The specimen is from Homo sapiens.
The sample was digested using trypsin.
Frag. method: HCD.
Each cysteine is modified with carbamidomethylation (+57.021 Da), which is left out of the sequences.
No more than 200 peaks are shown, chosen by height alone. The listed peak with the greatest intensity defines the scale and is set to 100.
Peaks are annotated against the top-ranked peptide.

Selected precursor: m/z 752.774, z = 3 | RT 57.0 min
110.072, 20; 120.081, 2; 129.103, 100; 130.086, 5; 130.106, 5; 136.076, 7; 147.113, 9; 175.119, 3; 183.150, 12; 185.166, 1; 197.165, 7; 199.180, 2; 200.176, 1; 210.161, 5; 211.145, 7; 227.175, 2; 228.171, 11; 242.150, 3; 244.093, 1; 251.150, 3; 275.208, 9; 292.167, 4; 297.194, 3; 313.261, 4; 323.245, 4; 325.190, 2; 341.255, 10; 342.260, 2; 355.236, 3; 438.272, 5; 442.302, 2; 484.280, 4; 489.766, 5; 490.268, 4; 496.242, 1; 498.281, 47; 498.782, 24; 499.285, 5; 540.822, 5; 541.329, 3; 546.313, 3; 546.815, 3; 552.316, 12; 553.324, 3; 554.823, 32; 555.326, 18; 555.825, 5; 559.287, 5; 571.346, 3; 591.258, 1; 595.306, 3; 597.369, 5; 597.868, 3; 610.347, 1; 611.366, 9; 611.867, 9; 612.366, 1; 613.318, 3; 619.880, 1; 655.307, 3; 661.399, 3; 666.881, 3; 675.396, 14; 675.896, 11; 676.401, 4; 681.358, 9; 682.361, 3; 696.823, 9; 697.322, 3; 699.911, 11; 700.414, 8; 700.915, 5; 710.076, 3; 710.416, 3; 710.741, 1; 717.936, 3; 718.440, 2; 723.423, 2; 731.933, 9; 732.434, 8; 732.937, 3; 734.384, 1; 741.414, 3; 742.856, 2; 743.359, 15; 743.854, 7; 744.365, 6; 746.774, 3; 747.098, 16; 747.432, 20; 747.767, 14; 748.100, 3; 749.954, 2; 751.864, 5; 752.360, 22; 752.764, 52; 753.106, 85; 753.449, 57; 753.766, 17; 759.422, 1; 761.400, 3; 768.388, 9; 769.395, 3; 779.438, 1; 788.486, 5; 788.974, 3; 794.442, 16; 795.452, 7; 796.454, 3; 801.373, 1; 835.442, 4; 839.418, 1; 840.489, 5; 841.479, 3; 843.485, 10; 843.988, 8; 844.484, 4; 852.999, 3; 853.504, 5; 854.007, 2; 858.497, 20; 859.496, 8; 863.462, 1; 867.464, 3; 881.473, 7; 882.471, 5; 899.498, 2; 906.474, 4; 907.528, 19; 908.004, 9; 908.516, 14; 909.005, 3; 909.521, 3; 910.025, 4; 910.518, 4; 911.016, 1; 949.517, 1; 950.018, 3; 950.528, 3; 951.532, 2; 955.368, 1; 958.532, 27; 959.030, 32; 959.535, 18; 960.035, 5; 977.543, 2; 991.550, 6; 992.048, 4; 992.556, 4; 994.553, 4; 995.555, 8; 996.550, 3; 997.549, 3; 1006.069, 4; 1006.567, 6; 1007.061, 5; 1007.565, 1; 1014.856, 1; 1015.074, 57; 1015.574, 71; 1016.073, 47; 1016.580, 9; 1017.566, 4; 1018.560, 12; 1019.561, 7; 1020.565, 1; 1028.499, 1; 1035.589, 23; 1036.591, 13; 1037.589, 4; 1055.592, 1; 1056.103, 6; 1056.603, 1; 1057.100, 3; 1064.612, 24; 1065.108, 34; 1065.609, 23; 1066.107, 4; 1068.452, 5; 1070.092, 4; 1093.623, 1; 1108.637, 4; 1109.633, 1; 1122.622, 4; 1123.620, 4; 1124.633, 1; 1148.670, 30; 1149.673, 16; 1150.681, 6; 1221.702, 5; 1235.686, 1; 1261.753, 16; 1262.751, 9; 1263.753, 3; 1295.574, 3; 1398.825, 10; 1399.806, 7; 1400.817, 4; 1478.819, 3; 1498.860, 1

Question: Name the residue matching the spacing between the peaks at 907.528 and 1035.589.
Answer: A residue mass of 128.059, that of glutamine (Q), matches the observed gap of 128.061.

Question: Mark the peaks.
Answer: 147.113 [y1] | 275.208 [y2] | 438.272 [y3] | 552.316 [y4] | 681.358 [y5] | 794.442 [y6] | 907.528 [y7] | 1035.589 [y8] | 1148.670 [y9] | 1261.753 [y10] | 1398.825 [y11] | 699.911 [y11^2+] | 843.485 [y14^2+] | 908.004 [y15^2+] | 958.532 [y16^2+] | 1015.074 [y17^2+] | 1064.612 [y18^2+] | 710.076 [y18^3+] | 228.171 [b2] | 341.255 [b3] | 442.302 [b4] | 571.346 [b5] | 759.422 [b7] | 858.497 [b8] | 995.555 [b9] | 498.281 [b9^2+] | 1108.637 [b10] | 554.823 [b10^2+] | 611.366 [b11^2+] | 675.396 [b12^2+] | 731.933 [b13^2+] | 788.486 [b14^2+] | 852.999 [b15^2+] | 991.550 [b17^2+] | 1055.592 [b18^2+] | 129.103 [y1-H2O] | 130.086 [y1-NH3] | 1017.566 [y8-H2O] | 1018.560 [y8-NH3] | 899.498 [y15-NH3^2+] | 949.517 [y16-H2O^2+] | 950.018 [y16-NH3^2+] | 1006.069 [y17-H2O^2+] | 1006.567 [y17-NH3^2+] | 1056.103 [y18-NH3^2+] | 210.161 [b2-H2O] | 211.145 [b2-NH3] | 323.245 [b3-H2O] | 741.414 [b7-H2O] | 840.489 [b8-H2O] | 977.543 [b9-H2O] | 489.766 [b9-NH3^2+] | 546.313 [b10-NH3^2+] | 666.881 [b12-NH3^2+] | 723.423 [b13-NH3^2+] | 200.176 [a2] | 313.261 [a3] | 746.774 [prec-H2O^3+] | 747.098 [prec-NH3^3+] | 199.180 [internal LI-CO] | 227.175 [internal LI] | 242.150 [internal IQ] | 244.093 [internal EN] | 251.150 [internal HL] | 292.167 [internal YK] | 355.236 [internal LIQ] | 484.280 [internal QLLE] | 110.072 [imm H] | 136.076 [imm Y] | 130.106 [y1-H2O 13C] | 342.260 [b3 13C] | 490.268 [b9-NH3^2+ 13C] | 498.782 [b9^2+ 13C] | 499.285 [b9^2+ 13C2] | 546.815 [b10-NH3^2+ 13C] | 553.324 [y4 13C] | 555.326 [b10^2+ 13C] | 555.825 [b10^2+ 13C2] | 611.867 [b11^2+ 13C] | 612.366 [b11^2+ 13C2] | 675.896 [b12^2+ 13C] | 676.401 [b12^2+ 13C2] | 682.361 [y5 13C] | 700.414 [y11^2+ 13C] | 700.915 [y11^2+ 13C2] | 710.416 [y18^3+ 13C] | 732.434 [b13^2+ 13C] | 732.937 [b13^2+ 13C2] | 747.432 [prec-NH3^3+ 13C] | 747.767 [prec-NH3^3+ 13C2] | 748.100 [prec-NH3^3+ 13C3] | 795.452 [y6 13C] | 796.454 [y6 13C2] | 843.988 [y14^2+ 13C] | 844.484 [y14^2+ 13C2] | 853.504 [b15^2+ 13C] | 854.007 [b15^2+ 13C2] | 859.496 [b8 13C] | 959.030 [y16^2+ 13C] | 959.535 [y16^2+ 13C2] | 960.035 [y16^2+ 13C3] | 992.048 [b17^2+ 13C] | 992.556 [b17^2+ 13C2] | 996.550 [b9 13C] | 997.549 [b9 13C2] | 1007.061 [y17-NH3^2+ 13C] | 1007.565 [y17-NH3^2+ 13C2] | 1015.574 [y17^2+ 13C] | 1016.073 [y17^2+ 13C2] | 1016.580 [y17^2+ 13C3] | 1019.561 [y8-NH3 13C] | 1020.565 [y8-NH3 13C2] | 1036.591 [y8 13C] | 1037.589 [y8 13C2] | 1056.603 [y18-NH3^2+ 13C] | 1057.100 [y18-NH3^2+ 13C2] | 1065.108 [y18^2+ 13C] | 1065.609 [y18^2+ 13C2] | 1066.107 [y18^2+ 13C3] | 1109.633 [b10 13C] | 1149.673 [y9 13C] | 1150.681 [y9 13C2] | 1262.751 [y10 13C] | 1263.753 [y10 13C2]

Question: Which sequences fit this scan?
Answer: KVITESTVHLIQLLENYKK (99%)